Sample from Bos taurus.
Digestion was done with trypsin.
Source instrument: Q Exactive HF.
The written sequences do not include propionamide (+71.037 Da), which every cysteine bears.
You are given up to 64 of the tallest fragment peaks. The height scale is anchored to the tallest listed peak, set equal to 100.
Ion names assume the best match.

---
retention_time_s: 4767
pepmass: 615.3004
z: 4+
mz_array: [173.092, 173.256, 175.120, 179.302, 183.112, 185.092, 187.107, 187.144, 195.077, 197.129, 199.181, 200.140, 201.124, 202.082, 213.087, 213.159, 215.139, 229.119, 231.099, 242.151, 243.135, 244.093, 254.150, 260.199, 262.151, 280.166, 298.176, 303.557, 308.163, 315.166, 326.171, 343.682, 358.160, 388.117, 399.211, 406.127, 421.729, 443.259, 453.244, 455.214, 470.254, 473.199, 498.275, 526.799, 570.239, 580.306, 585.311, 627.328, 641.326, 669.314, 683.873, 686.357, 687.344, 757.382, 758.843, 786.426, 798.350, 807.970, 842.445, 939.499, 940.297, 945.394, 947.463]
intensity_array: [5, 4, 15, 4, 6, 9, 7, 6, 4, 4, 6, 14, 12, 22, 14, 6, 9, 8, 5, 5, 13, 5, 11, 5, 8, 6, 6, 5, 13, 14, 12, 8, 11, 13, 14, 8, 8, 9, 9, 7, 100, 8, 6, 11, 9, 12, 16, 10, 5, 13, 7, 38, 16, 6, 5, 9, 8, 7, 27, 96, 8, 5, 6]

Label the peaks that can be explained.
y(1) at 175.120; y(2) at 262.151; y(3) at 399.211; y(4) at 498.275; y(5) at 585.311; y(6) at 686.357; y(6)++ at 343.682; y(8) at 842.445; y(8)++ at 421.729; y(9) at 939.499; y(9)++ at 470.254; y(10)++ at 526.799; y(12)++ at 627.328; y(13)++ at 683.873; y(14)++ at 757.382; b(2) at 231.099; b(8) at 945.394; b(2)-H2O at 213.087; b(3)-H2O at 326.171; b(4)-H2O at 455.214; b(5)-H2O at 570.239; b(6)-H2O at 669.314; b(7)-H2O at 798.350; LS-H2O internal at 183.112; SV internal at 187.107; TI-CO internal at 187.144; TI-H2O internal at 197.129; LS internal at 201.124; SN internal at 202.082; TI internal at 215.139; VE internal at 229.119; IE internal at 243.135; PGV internal at 254.150; LSN internal at 315.166; IED internal at 358.160; EEM[Oxidation]-H2O internal at 388.117; EEM[Oxidation] internal at 406.127

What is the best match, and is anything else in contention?
ETIEDVEEM[Oxidation]LSNLPGVTSVHSR
Chance of being right: 99%

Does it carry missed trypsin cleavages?
No missed cleavages.

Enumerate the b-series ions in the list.
b2 and b8.

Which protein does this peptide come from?
26S proteasome non-ATPase regulatory subunit 13 (PSMD13, Q5E964), residues 133 to 154.